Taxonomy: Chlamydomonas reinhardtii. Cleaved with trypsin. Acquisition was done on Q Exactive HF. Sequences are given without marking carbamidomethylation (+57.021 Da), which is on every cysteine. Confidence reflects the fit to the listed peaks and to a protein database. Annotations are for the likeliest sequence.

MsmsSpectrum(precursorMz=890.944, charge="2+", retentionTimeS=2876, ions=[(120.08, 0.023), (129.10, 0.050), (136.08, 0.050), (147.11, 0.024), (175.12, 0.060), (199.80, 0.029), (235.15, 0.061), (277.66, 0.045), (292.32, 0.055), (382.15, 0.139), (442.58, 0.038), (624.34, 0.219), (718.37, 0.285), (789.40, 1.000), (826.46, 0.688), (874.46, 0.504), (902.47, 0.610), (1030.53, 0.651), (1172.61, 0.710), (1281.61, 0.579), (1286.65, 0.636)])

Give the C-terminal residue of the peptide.
Arginine (R)

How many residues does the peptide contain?
The peptide has 16 residues.

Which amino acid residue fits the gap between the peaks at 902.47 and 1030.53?
Observed difference: 128.06. Matching residue: glutamine (Q). Residue mass: 128.06.

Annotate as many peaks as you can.
175.12 -> y1 +R, 718.37 -> y6, 789.40 -> y7 +A, 902.47 -> y8 +I, 1030.53 -> y9 +Q, 1172.61 -> y11 +AA, 1286.65 -> y12 +N, 382.15 -> b3 +YAM[Oxidation], 136.08 -> immonium Y

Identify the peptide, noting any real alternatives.
YAM[Oxidation]LNAAQIAGVNCLR (99%)